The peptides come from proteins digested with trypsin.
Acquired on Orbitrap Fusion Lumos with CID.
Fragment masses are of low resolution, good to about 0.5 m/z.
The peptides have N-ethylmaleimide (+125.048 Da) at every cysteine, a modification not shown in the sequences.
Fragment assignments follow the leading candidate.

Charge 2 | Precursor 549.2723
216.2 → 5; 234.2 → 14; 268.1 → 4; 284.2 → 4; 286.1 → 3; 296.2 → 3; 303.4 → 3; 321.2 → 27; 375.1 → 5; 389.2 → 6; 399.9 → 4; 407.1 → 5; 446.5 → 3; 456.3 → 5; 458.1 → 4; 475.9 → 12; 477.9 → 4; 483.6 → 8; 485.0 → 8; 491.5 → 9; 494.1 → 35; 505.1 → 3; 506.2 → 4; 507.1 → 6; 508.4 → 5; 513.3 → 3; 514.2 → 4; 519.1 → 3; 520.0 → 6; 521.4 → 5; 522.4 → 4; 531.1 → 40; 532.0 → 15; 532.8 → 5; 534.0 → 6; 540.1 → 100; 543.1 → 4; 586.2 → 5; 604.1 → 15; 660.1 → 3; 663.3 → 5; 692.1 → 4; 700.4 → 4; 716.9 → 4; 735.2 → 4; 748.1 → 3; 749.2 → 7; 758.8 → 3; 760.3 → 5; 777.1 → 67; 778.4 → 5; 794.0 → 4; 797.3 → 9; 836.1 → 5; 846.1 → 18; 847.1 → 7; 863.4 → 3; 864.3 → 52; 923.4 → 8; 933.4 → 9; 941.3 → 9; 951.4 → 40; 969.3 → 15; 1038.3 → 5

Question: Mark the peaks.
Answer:
234.2,y2 +SK
321.2,y3 +S
507.1,y4 +W
604.1,y5 +P
941.3,y8 +SYS
407.1,b3 +RSY
494.1,b4 +S
777.1,b6 +PW
864.3,b7 +S
951.4,b8 +S
586.2,y5-H2O
760.3,b6-NH3
933.4,b8-H2O
923.4,y8-H2O or a8
540.1,p-H2O²⁺

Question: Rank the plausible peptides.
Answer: RSYSPWSSK [very strong]